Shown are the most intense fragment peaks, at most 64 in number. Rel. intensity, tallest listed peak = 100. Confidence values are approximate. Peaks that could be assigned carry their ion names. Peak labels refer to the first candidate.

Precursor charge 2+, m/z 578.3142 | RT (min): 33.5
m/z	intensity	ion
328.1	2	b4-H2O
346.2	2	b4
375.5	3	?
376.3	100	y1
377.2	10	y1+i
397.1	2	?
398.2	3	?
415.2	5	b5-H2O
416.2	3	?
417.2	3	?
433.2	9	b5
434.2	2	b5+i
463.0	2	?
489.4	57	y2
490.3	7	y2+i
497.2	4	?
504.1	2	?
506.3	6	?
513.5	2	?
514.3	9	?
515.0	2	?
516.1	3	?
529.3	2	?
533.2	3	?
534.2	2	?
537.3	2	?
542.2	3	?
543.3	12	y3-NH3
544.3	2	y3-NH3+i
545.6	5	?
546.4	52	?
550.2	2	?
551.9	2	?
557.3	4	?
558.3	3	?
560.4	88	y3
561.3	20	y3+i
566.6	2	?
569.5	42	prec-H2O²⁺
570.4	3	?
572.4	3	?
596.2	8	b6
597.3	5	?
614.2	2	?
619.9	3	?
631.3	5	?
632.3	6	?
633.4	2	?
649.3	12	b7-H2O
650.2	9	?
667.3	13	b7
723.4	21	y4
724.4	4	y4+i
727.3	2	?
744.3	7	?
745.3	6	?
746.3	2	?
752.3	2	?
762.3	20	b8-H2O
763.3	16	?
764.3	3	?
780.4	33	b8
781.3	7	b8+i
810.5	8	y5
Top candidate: GSSNSYAIK(tmt) (99%)
Monoisotopic mass: 1154.6134 Da
Precursor mass error: +0.3 ppm
Cleavages seen: 5 of 8
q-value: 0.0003
Species: Homo sapiens
Residues whose order the peaks leave open: G1-N4

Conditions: Sample from Homo sapiens. Protease: trypsin. Fragmentation by CID; spectra measured on Orbitrap Fusion Lumos. Fragments were measured at unit resolution, so match them within 0.5 m/z.